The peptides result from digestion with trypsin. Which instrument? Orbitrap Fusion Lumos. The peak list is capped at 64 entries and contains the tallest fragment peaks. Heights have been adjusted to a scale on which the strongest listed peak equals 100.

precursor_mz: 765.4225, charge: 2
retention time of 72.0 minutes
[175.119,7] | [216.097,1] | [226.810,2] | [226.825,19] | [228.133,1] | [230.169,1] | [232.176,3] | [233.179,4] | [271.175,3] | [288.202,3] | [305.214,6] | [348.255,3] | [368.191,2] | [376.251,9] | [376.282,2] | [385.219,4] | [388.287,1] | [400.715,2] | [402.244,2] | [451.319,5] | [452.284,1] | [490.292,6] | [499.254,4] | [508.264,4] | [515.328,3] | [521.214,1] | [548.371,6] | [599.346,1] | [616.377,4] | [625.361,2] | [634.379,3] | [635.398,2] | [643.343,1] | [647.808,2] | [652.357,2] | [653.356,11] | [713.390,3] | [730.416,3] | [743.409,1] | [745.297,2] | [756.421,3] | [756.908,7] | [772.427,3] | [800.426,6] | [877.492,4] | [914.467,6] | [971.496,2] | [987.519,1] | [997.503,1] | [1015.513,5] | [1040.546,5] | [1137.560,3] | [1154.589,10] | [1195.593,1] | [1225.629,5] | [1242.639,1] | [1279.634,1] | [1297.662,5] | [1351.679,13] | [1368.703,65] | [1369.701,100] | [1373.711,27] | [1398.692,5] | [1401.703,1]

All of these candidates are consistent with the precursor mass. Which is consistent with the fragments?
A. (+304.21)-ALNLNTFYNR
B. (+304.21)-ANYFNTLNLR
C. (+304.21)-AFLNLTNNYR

B, sequence (+304.21)-ANYFNTLNLR. Matched b and y fragment ions: 3 for A, 16 for B and 3 for C.

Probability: 99%
Fragment assignments:
y1: 175.119
y2: 288.202
y3: 402.244
y4: 515.328
y5: 616.377
y6: 730.416
y7: 877.492
y8: 1040.546
y9: 1154.589
b1: 376.251
b2: 490.292
b3: 653.356
b4: 800.426
b5: 914.467
b6: 1015.513
b8: 1242.639
y2-NH3: 271.175
y3-NH3: 385.219
y5-NH3: 599.346
y6-NH3: 713.390
y9-NH3: 1137.560
b6-H2O: 997.503
a1: 348.255
a3: 625.361
a4: 772.427
a6: 987.519
prec-H2O²⁺: 756.421
prec-NH3²⁺: 756.908
tag ion: 305.214